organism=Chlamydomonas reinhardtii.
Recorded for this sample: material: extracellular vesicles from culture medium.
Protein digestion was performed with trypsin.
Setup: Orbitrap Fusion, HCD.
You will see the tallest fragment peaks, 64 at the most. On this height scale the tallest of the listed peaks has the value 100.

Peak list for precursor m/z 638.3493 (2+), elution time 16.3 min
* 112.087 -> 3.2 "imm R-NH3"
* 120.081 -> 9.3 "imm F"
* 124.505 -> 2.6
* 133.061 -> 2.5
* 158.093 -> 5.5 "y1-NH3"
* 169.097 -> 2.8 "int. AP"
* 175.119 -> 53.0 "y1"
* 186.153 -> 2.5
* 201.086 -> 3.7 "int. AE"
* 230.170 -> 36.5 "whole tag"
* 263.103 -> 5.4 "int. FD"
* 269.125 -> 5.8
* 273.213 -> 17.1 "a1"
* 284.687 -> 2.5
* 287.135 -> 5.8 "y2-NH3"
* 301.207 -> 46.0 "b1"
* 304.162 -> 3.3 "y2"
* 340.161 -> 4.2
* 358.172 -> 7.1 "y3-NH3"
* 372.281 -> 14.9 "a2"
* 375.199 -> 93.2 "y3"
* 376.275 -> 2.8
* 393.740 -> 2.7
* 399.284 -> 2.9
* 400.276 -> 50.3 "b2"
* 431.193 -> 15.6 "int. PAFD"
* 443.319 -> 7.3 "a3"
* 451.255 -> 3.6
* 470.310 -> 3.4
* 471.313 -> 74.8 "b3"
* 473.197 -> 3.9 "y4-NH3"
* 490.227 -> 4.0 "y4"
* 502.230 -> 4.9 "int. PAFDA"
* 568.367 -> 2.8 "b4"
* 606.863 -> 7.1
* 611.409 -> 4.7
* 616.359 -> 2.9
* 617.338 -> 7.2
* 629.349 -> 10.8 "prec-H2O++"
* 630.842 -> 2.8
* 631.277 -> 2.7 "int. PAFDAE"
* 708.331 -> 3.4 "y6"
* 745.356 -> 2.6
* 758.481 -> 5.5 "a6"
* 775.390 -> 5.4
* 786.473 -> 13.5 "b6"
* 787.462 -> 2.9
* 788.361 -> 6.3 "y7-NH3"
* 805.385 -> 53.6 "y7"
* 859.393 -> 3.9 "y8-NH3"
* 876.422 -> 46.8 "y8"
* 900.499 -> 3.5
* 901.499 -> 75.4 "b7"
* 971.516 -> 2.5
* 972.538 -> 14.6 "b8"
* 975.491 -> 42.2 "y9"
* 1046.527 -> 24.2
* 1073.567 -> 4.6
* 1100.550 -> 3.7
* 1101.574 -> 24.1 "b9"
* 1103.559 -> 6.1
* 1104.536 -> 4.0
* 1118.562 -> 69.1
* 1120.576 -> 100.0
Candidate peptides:
- (tmt)-AVAPAFDAER: very high
Molecular formula: C54[13C]4H91N14[15N]O17
Monoisotopic mass: 1274.6822 Da
Precursor mass error: +1.5 ppm
Intensity explained: 73%
Bonds covered: 8 of 9
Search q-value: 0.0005
Organism: Chlamydomonas reinhardtii